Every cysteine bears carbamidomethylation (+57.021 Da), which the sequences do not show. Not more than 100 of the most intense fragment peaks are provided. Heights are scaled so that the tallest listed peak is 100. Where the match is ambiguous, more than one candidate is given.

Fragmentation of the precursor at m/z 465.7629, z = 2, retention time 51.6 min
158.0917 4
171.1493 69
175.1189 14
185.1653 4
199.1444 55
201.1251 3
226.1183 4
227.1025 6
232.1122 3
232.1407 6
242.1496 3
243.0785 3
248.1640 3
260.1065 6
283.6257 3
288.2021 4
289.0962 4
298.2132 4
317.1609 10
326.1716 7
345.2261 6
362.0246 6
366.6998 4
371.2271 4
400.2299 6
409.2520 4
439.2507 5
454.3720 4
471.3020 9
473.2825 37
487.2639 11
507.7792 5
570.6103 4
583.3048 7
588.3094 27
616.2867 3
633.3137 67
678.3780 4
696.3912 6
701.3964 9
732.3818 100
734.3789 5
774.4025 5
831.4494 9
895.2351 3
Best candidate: VVVCGALGR
Confidence: 99%
Alternative assignments: none close
Modified residues: only the fixed ones | Calculated monoisotopic mass: 929.5117 Da | Precursor mass error: -0.5 ppm | Matched intensity: 72% | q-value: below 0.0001 | Precursor neutral mass: 929.511 Da | Order taken from the database: G5-A6
Matched peaks: {"y1 +R": 175.1189, "y2 +G": 232.1407, "y3 +L": 345.2261, "y5 +GA": 473.2825, "y6 +C": 633.3137, "y6²⁺": 317.1609, "y7 +V": 732.3818, "y7²⁺": 366.6998, "y8 +V": 831.4494, "b2 +VV": 199.1444, "b3 +V": 298.2132, "y1-NH3": 158.0917, "y6-NH3": 616.2867, "a2": 171.1493, "internal-VC-CO": 232.1122, "internal-GAL": 242.1496, "internal-VC": 260.1065, "internal-CGA": 289.0962}
Likely also present: EKPEVIITSPQR (3+), giving y3 400.2299, y4 487.2639, b5 583.3048, y5 588.3094, b6 696.3912, y6 701.3964

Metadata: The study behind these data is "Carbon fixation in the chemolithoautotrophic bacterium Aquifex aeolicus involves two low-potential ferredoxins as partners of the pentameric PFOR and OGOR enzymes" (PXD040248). The sample is from Aquifex aeolicus. Sample conditions: strain: VF5; material: cells; medium: SME mineral medium with H2/CO2 and thiosulfate; time: late exponential phase; extract: soluble fraction. Proteolysis was carried out with trypsin. Peptides were fragmented with HCD and the spectra were recorded on Q Exactive.